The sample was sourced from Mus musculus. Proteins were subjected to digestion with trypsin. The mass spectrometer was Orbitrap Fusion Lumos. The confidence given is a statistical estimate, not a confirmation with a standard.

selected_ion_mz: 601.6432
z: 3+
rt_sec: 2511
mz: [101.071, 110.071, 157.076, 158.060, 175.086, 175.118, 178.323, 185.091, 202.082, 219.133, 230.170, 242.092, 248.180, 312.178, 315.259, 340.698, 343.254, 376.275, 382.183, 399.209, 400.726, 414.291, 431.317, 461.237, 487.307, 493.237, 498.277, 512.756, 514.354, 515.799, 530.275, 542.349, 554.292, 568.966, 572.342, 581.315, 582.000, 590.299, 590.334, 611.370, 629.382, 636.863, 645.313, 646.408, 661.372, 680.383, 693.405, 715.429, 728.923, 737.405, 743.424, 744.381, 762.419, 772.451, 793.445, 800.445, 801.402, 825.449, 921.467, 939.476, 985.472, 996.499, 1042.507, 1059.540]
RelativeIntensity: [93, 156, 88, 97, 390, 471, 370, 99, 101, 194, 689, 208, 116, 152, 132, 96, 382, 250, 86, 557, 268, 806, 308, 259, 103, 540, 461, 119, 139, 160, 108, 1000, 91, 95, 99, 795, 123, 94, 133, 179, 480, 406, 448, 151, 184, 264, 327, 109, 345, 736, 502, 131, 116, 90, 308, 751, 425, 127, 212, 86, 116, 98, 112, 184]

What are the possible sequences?
* [+229.1629]-LAQSNGW[+15.9949]GVM[+15.9949]VSHR 90%

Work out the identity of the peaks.
542.349 b3 | 414.291 b2 | 581.315 y5-CH4SO | 800.445 b6 | 737.405 y7-CH4SO | 230.170 cleaved tag | 399.209 y3 | 493.237 y8-H2O²⁺ | 743.424 b5 | 629.382 b4 | 175.118 y1 | 498.277 y4 | 645.313 y5 | 801.402 y7 | 343.254 b1 | 680.383 y6-CH4SO | 1059.540 b8 | 611.370 b4-H2O | 110.071 imm. H | 312.178 y2 | 514.354 a3 | 315.259 a1 | 744.381 y6 | 985.472 y8-H2O | 1042.507 b8-NH3 | 715.429 a5 | 202.082 int. SN | 996.499 y9-CH4SO | 101.071 imm. Q | 772.451 a6 | 382.183 y3-NH3 | 939.476 y8-CH4SO